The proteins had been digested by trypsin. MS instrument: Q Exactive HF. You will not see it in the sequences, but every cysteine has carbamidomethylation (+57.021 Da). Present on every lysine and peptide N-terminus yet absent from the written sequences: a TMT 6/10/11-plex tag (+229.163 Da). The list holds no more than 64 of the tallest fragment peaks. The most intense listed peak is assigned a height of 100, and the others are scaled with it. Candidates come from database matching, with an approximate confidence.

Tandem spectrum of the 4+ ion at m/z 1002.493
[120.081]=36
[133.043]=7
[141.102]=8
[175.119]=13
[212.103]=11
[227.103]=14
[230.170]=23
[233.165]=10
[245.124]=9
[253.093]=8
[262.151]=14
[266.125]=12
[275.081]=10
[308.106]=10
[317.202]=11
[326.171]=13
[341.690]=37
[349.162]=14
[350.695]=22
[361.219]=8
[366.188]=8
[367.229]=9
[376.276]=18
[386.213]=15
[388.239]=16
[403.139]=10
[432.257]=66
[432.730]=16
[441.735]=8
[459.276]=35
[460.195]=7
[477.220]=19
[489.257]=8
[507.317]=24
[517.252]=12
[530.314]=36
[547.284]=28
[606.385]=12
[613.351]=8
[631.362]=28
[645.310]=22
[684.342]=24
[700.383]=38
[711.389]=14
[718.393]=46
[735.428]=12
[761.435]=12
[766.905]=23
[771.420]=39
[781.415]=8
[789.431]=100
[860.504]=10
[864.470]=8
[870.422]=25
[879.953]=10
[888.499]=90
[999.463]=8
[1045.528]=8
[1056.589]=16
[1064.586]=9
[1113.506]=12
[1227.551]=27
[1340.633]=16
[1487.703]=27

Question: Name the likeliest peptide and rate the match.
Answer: SAAATSAVPAPNHQPEVFCNQIFINNEWHDAVSR - near certain

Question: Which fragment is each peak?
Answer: Imm-F 120.081, Imm-C(cam) 133.043, y1 175.119, internal-PN 212.103, internal-PE 227.103, intact tag 230.170, y2-NH3 245.124, internal-HD 253.093, y2 262.151, internal-HQ 266.125, internal-CN 275.081, internal-FC 308.106, b1 317.202, internal-PEV 326.171, internal-PNH 349.162, y3 361.219, b2 388.239, internal-CNQ 403.139, y4 432.257, b3 459.276, internal-PNHQ 477.220, internal-PAPNH 517.252, b4 530.314, y5 547.284, b5-H2O 613.351, b5 631.362, internal-PAPNHQ 645.310, y6 684.342, b6-H2O 700.383, b6 718.393, a7 761.435, b14²⁺ 766.905, b7-H2O 771.420, b7 789.431, a8 860.504, y7 870.422, b16²⁺ 879.953, b8 888.499, y8 999.463, b10 1056.589, y9 1113.506, y10 1227.551, y11 1340.633, y12 1487.703

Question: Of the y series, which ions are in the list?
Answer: y1, y2, y3, y4, y5, y6, y7, y8, y9, y10, y11 and y12.

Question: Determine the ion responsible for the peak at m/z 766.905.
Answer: Peak m/z 766.905 -> b14²⁺: the first 14 residues (SAAATSAVPAPNHQ), charge 2+.

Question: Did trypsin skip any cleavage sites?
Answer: Count: 0.